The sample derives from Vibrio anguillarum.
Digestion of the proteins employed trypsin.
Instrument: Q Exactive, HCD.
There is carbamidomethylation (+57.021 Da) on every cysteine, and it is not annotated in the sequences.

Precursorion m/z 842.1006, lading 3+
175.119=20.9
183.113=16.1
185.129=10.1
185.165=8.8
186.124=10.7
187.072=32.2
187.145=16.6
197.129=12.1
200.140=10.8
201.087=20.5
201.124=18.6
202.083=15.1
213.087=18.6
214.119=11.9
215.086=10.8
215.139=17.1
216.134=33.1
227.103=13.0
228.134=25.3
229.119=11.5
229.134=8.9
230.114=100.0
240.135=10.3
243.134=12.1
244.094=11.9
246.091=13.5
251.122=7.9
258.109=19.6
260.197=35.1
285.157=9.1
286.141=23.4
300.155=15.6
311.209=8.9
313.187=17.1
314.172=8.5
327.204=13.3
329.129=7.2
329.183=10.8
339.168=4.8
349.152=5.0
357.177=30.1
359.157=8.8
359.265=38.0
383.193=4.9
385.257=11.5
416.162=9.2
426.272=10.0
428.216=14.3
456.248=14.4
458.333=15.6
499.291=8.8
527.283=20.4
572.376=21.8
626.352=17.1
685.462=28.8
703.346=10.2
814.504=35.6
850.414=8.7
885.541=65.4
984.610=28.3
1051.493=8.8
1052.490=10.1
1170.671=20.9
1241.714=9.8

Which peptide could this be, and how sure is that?
  SKLENMFSNMTAGEVAELNVVLK, confident, 99%

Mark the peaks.
y2 260.197 | y3 359.265 | y4 458.333 | y5 572.376 | y6 685.462 | y7 814.504 | y8 885.541 | y9 984.610 | y11 1170.671 | y12 1241.714 | b2 216.134 | b6 703.346 | b7 850.414 | b9 1051.493 | b3-H2O 311.209 | internal TAG 230.114 | internal AGE 258.109 | internal GEV 286.141 | internal EVA 300.155 | internal NVV 313.187 | internal AEL 314.172 | internal LNV 327.204 | internal LEN-H2O 339.168 | internal FSN 349.152 | internal LEN 357.177 | internal TAGE 359.157 | internal LNVV 426.272 | internal AELN 428.216 | internal ELNV 456.248 | b9 M+1 1052.490

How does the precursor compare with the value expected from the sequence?
theoretical_mz=842.0977; error=+3.4 ppm.

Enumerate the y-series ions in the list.
y2, y3, y4, y5, y6, y7, y8, y9, y11 and y12.